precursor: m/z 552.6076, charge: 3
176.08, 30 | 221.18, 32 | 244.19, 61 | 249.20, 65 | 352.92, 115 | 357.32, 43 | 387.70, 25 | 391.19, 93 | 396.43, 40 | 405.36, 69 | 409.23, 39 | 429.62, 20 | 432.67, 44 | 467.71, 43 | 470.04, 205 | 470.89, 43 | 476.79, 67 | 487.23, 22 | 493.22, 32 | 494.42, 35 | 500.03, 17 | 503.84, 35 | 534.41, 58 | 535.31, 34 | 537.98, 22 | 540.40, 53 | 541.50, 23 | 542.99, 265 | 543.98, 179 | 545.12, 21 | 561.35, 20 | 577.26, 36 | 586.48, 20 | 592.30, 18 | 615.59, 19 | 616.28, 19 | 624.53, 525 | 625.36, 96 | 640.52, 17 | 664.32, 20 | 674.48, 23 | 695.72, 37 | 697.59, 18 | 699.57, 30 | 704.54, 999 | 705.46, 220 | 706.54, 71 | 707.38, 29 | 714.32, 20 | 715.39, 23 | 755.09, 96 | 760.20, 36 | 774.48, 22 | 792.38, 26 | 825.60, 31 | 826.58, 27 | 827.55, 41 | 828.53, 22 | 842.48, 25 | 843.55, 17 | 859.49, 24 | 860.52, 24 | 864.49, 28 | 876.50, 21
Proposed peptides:
1. FTC[Carbamidomethyl]PASQC[Carbamidomethyl]PIIHPK (confident)
Chemical formula: C73H114N20O20S2
Theoretical neutral mass: 1654.7960 Da
Precursor mass error: +3.0 ppm
Share of listed intensity explained: 58%
Bond coverage: 9 of 13
Observed mass: 1654.801 Da
Order not shown by the fragments: P4-A5, P9-I10, I11-H12, P13-K14
Annotation:
176.08, 30 (?) | 221.18, 32 (a2) | 244.19, 61 (y2) | 249.20, 65 (b2) | 352.92, 115 (y6^2+) | 357.32, 43 (?) | 387.70, 25 (?) | 391.19, 93 (b3-H2O) | 396.43, 40 (?) | 405.36, 69 (?) | 409.23, 39 (b3) | 429.62, 20 (?) | 432.67, 44 (?) | 467.71, 43 (?) | 470.04, 205 (y12^3+) | 470.89, 43 (?) | 476.79, 67 (?) | 487.23, 22 (?) | 493.22, 32 (?) | 494.42, 35 (y4) | 500.03, 17 (?) | 503.84, 35 (?) | 534.41, 58 (?) | 535.31, 34 (?) | 537.98, 22 (?) | 540.40, 53 (y9^2+) | 541.50, 23 (?) | 542.99, 265 (?) | 543.98, 179 (?) | 545.12, 21 (?) | 561.35, 20 (?) | 577.26, 36 (b5) | 586.48, 20 (?) | 592.30, 18 (?) | 615.59, 19 (?) | 616.28, 19 (?) | 624.53, 525 (y11^2+) | 625.36, 96 (?) | 640.52, 17 (?) | 664.32, 20 (b6) | 674.48, 23 (?) | 695.72, 37 (?) | 697.59, 18 (?) | 699.57, 30 (?) | 704.54, 999 (y6) | 705.46, 220 (y6 iso1) | 706.54, 71 (?) | 707.38, 29 (?) | 714.32, 20 (?) | 715.39, 23 (?) | 755.09, 96 (y13^2+) | 760.20, 36 (?) | 774.48, 22 (?) | 792.38, 26 (b7) | 825.60, 31 (?) | 826.58, 27 (?) | 827.55, 41 (?) | 828.53, 22 (?) | 842.48, 25 (?) | 843.55, 17 (?) | 859.49, 24 (?) | 860.52, 24 (?) | 864.49, 28 (y7) | 876.50, 21 (?)

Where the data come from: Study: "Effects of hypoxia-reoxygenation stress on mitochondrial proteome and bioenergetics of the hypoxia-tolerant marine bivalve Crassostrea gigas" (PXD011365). Origin (species): Magallana gigas. Recorded for this sample: material: gill mitochondria; extract: phosphoprotein-enriched mitochondrial proteins. Proteolytic enzyme: trypsin. Dissociation method: CID. Fragment tolerance: 0.5 m/z.